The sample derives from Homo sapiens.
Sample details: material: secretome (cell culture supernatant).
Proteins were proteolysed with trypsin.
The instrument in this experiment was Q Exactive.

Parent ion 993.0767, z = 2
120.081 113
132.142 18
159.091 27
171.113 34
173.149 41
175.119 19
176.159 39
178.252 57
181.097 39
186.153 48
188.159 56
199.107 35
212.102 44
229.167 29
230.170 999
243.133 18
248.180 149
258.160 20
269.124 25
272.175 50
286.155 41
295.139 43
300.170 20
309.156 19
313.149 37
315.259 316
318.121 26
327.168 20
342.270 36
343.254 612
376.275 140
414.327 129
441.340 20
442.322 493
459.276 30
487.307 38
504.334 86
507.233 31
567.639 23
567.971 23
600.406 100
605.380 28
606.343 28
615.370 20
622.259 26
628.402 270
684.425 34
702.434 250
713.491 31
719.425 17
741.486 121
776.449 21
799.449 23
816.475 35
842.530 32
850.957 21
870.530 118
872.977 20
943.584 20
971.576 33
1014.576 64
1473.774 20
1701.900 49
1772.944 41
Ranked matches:
* (tmt)-LVWIETPTNPTQK(tmt): 0.99
Modified residues: a TMT 6/10/11-plex tag on the N-terminus and a TMT 6/10/11-plex tag on K13
Formula: C86[13C]8H151N19[15N]2O25
Matched intensity: 81%
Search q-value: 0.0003
Species: Homo sapiens
Neutral mass: 1984.139 Da
Order not fixed by the main ion series: P7-T8
Fragment matches: [(376.275, "y1"), (504.334, "y2"), (605.380, "y3"), (702.434, "y4"), (816.475, "y5"), (1014.576, "y7"), (343.254, "b1"), (442.322, "b2"), (628.402, "b3"), (741.486, "b4"), (870.530, "b5"), (971.576, "b6"), (487.307, "y2-17"), (684.425, "y4-18"), (799.449, "y5-17"), (315.259, "a1"), (414.327, "a2"), (600.406, "a3"), (713.491, "a4"), (842.530, "a5"), (943.584, "a6"), (171.113, "int(TP-28)"), (181.097, "int(TP-18)"), (199.107, "int(TP)"), (212.102, "int(NP)"), (243.133, "int(IE)"), (258.160, "int(VW-28)"), (272.175, "int(WI-28)"), (286.155, "int(VW)"), (295.139, "int(PTN-18)"), (300.170, "int(WI)"), (309.156, "int(PTQ-18)"), (313.149, "int(PTN)"), (327.168, "int(PTQ)"), (159.091, "imm W"), (230.170, "whole tag")]